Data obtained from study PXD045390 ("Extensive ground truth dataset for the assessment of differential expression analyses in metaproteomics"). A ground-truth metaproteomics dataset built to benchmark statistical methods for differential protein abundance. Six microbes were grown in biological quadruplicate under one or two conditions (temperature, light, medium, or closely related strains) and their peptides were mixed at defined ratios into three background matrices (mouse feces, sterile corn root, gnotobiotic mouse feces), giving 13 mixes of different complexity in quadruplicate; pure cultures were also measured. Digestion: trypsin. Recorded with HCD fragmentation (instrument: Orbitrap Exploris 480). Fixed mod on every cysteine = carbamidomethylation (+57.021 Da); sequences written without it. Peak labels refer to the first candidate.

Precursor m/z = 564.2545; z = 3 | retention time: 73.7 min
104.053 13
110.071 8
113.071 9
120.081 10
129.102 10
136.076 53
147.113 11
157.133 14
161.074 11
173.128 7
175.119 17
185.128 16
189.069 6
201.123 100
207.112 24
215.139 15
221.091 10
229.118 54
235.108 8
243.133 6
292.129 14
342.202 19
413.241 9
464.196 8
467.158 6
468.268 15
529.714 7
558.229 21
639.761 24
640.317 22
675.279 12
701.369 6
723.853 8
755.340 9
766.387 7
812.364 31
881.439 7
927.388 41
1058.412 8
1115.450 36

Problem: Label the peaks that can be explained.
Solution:
  175.119 y1 +R
  468.268 y4 +GHV
  640.317 y6 +GD
  755.340 y7 +D
  812.364 y8 +G
  927.388 y9 +D
  464.196 y9^2
  529.714 y10^2 +M
  1115.450 y11 +G
  558.229 y11^2
  639.761 y12^2 +Y
  675.279 y13^2 +A
  229.118 b2 +DI
  342.202 b3 +I
  413.241 b4 +A
  201.123 a2
  157.133 int(IA-CO)
  161.074 int(GM-CO)
  185.128 int(IA)
  189.069 int(GM)
  207.112 int(AY-CO)
  221.091 int(YG)
  235.108 int(AY)
  292.129 int(AYG)
  467.158 int(YGMD)
  104.053 immonium M
  110.071 immonium H
  136.076 immonium Y

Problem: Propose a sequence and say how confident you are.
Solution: DIIAYGMDGDGDGHVR (99%)

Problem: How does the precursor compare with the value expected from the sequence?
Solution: The deviation from the calculated m/z of 564.2545 is 0.0 ppm.